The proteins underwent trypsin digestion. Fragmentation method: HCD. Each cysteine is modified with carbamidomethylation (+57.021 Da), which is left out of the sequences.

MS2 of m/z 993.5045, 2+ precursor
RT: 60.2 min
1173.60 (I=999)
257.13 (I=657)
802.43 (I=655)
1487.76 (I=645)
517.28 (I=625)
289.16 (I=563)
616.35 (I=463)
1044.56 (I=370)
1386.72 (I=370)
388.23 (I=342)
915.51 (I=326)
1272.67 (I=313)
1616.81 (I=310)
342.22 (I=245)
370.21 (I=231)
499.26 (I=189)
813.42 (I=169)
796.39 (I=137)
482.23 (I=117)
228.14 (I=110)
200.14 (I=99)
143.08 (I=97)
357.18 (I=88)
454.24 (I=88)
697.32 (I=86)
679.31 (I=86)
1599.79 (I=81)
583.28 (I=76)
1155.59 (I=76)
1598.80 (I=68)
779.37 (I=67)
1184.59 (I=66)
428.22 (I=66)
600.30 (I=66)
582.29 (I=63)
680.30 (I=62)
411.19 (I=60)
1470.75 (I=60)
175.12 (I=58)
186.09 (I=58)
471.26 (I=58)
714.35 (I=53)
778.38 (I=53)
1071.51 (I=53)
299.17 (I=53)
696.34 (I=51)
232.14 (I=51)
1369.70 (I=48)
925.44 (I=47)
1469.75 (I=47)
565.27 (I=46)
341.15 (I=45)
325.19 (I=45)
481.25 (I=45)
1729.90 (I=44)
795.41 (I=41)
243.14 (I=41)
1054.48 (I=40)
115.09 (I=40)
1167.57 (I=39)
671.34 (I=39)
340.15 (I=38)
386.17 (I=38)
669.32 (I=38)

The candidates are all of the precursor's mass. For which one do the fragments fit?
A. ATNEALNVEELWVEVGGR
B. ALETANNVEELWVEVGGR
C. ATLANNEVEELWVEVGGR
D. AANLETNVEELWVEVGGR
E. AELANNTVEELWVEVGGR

D, sequence AANLETNVEELWVEVGGR.

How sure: 0.99
Annotation:
- 115.09: a_2
- 143.08: b_2
- 175.12: y_1
- 186.09: internal-AN
- 200.14: internal-NL-CO
- 228.14: internal-NL
- 232.14: y_2
- 243.14: internal-LE
- 257.13: b_3
- 289.16: y_3
- 299.17: internal-ANL
- 342.22: a_4
- 357.18: internal-NLE
- 370.21: b_4
- 388.23: y_4
- 428.22: internal-ANLE
- 471.26: a_5
- 481.25: b_5-H2O
- 482.23: b_5-NH3
- 499.26: b_5
- 517.28: y_5
- 582.29: b_6-H2O
- 583.28: b_6-NH3
- 600.30: b_6
- 616.35: y_6
- 696.34: b_7-H2O
- 697.32: b_7-NH3
- 714.35: b_7
- 795.41: b_8-H2O
- 796.39: b_8-NH3
- 802.43: y_7
- 813.42: b_8
- 915.51: y_8
- 925.44: b_9-NH3
- 1044.56: y_9
- 1054.48: b_10-NH3
- 1071.51: b_10
- 1155.59: y_10-H2O
- 1167.57: b_11-NH3
- 1173.60: y_10
- 1184.59: b_11
- 1272.67: y_11
- 1369.70: y_12-NH3
- 1386.72: y_12
- 1469.75: b_13
- 1470.75: y_13-NH3
- 1487.76: y_13
- 1598.80: b_14
- 1599.79: y_14-NH3
- 1616.81: y_14
- 1729.90: y_15